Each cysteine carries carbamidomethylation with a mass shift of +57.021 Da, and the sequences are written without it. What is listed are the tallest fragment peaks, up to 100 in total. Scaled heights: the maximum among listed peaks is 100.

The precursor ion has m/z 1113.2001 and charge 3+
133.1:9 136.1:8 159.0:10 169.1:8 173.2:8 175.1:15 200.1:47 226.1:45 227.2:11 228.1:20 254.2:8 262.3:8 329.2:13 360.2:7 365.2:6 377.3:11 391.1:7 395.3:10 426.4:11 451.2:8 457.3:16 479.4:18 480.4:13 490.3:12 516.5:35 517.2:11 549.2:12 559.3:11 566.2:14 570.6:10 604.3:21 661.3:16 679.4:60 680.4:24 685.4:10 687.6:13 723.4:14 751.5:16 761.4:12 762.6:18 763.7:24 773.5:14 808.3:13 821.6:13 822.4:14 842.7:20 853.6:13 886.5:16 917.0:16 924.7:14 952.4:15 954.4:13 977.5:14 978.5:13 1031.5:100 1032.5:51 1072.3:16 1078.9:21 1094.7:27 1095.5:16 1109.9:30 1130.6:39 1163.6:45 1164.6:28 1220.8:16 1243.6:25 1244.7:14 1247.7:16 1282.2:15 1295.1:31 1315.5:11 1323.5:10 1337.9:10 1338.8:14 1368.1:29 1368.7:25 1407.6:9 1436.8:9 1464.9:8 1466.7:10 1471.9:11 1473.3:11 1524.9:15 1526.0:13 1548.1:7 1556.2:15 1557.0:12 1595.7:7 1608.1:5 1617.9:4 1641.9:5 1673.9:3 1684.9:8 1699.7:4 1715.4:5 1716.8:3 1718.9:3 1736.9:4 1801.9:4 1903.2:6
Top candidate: NIDNFFAENEQLAFCPAIIVPGIHYSDDK 0.99
Modified residues: only the fixed ones
Molecular formula: C151H221N37O47S
Order not fixed by the main ion series: N1-I2, D3-N4, E8-L12, A13-F14, P16-I18, P21-S26, D28-K29
Ions assigned: 136.1 is imm. Y, 200.1 is a2, 228.1 is b2, 262.3 is y2, 360.2 is y3-NH3, 377.3 is y3, 457.3 is b4, 516.5 is y9++, 604.3 is b5, 751.5 is b6, 822.4 is b7, 952.4 is y17++, 1031.5 is y9, 1032.5 is y9 isotope, 1130.6 is y10, 1243.6 is y11, 1244.7 is y11 isotope, 1338.8 is y12-H2O, 1368.1 is y24++, 1524.9 is y14, 1526.0 is y14 isotope, 1556.2 is y27++, 1684.9 is y15

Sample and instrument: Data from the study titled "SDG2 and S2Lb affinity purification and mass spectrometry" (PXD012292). The analysed material came from Arabidopsis thaliana. Sample details: material: seedlings; time: 10 days old. Proteins were proteolysed with trypsin. The mass spectrometer was Orbitrap Fusion. Fragment tolerance: 0.5 m/z.